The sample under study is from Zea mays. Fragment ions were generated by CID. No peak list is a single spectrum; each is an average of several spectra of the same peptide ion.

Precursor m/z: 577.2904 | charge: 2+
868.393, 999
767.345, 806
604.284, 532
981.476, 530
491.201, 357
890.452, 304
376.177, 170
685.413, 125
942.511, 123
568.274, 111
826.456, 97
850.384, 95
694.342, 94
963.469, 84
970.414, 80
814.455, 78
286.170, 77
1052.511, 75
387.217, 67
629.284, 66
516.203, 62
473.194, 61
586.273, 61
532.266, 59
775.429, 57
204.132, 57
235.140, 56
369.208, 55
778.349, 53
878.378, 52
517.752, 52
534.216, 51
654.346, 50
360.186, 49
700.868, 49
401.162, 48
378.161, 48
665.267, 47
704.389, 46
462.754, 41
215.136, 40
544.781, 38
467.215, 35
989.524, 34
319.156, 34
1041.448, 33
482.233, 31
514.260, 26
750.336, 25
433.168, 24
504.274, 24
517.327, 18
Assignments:
  204.132 y2 +GK
  319.156 y3 +D
  376.177 y4 +G
  491.201 y5 +D
  604.284 y6 +I
  767.345 y7 +Y
  868.393 y8 +T
  981.476 y9 +L
  1052.511 y10 +A
  286.170 b3 +TAL
  387.217 b4 +T
  473.194 y5-H2O
  586.273 y6-H2O
  850.384 y8-H2O
  963.469 y9-H2O
  482.233 y9-H2O++
  517.752 y10-H2O++
  369.208 b4-H2O
  532.266 b5-H2O
  568.274 prec-H2O++
  215.136 int(LT)
  401.162 int(IDGD)
Call: TALTYIDGDGK, probability 99%
Chemical formula: C50H80N12O19 | Matched intensity: 70% | Order taken from the database: G10-K11